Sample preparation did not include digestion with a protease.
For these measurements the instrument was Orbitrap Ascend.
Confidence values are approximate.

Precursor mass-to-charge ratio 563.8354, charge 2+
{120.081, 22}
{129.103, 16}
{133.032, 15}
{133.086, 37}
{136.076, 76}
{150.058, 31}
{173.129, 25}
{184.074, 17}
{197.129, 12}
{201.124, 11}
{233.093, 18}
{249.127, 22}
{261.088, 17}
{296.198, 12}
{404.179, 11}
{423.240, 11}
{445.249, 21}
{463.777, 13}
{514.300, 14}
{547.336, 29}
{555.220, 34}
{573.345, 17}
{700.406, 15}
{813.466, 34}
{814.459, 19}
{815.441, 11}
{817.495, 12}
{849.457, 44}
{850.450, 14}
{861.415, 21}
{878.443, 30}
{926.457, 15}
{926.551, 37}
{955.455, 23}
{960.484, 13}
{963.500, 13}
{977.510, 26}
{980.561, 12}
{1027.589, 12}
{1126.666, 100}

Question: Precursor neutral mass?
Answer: That works out to 1125.656 Da: (m/z − 1.00728) × 2.

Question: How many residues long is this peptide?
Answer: Residue count: 9.

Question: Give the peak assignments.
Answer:
m/z 813.47: y6
m/z 926.55: y7 +I
m/z 463.78: y7²⁺
m/z 1027.59: y8 +T
m/z 514.30: y8²⁺
m/z 201.12: b2 +VT
m/z 817.50: b7
m/z 980.56: b8 +Y
m/z 129.10: y1-H2O
m/z 296.20: b3-H2O
m/z 173.13: a2
m/z 1126.67: precursor
m/z 120.08: F immonium
m/z 136.08: Y immonium

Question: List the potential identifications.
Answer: VTISFRIYK - 99%
Probably mixed in: YNFEKPVVM (2+, m/z 563.79): y1 150.06, y2 249.13, y4 445.25, y5 573.35, y7 849.46, b7 878.44, y8 963.50, b8 977.51